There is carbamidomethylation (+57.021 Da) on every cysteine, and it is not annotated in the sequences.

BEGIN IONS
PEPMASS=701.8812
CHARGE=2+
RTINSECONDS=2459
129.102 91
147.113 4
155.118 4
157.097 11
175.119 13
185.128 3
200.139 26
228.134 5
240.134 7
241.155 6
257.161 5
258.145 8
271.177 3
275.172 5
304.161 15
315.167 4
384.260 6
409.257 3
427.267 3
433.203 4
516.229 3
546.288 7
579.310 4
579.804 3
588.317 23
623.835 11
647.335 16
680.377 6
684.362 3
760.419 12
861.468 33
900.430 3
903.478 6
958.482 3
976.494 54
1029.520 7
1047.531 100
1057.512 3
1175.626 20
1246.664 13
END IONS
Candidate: [+43.0058]-IAKADTLTLEER (confident)
Elemental formula: C59H103N17O22
Explained peaks: 175.119 y1 | 304.161 y2 | 433.203 y3 | 546.288 y4 | 647.335 y5 | 760.419 y6 | 861.468 y7 | 976.494 y8 | 1047.531 y9 | 1175.626 y10 | 588.317 y10++ | 1246.664 y11 | 623.835 y11++ | 157.097 b1 | 228.134 b2 | 427.267 b4 | 958.482 y8-H2O | 1029.520 y9-H2O | 579.310 y10-H2O++ | 579.804 y10-NH3++ | 409.257 b4-H2O | 129.102 a1 | 200.139 a2 | 271.177 int(AKA) | 315.167 int(KAD)

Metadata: The sample material stems from Homo sapiens. Recorded for this sample: clinical group: histologically normal; time: adult; material: natural killer cells; extract: basic reversed-phase peptide fractionation; method: basic reversed-phase fractionation, LTQ Orbitrap Elite; fraction: 23. The peptide ions were fragmented by HCD.